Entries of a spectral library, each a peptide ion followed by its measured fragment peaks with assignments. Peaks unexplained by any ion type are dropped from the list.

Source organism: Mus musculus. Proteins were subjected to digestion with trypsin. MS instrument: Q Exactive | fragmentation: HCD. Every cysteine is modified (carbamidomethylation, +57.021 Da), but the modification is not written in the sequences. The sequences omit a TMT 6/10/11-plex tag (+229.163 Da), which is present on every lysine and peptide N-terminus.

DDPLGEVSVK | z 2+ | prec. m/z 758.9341
183.149 (I=17) (int(PL-CO))
211.143 (I=15) (int(PL))
230.170 (I=428) (cleaved tag)
345.197 (I=319) (b1)
376.275 (I=320) (y1)
397.208 (I=25) (int(PLGE))
442.214 (I=40) (b2-H2O)
460.224 (I=1000) (b2)
475.344 (I=89) (y2)
496.277 (I=15) (int(PLGEV))
544.366 (I=19) (y3-H2O)
557.277 (I=31) (b3)
562.376 (I=170) (y3)
642.366 (I=37) (a4)
661.444 (I=95) (y4)
670.361 (I=40) (b4)
727.379 (I=33) (b5)
828.430 (I=21) (a6)
847.507 (I=85) (y6)
856.424 (I=101) (b6)
955.496 (I=32) (b7)
960.590 (I=27) (y7)
1024.520 (I=21) (b8-H2O)
1039.637 (I=20) (y8-H2O)
1042.527 (I=37) (b8)
1057.645 (I=207) (y8)
Confidence in the match: confident, 99%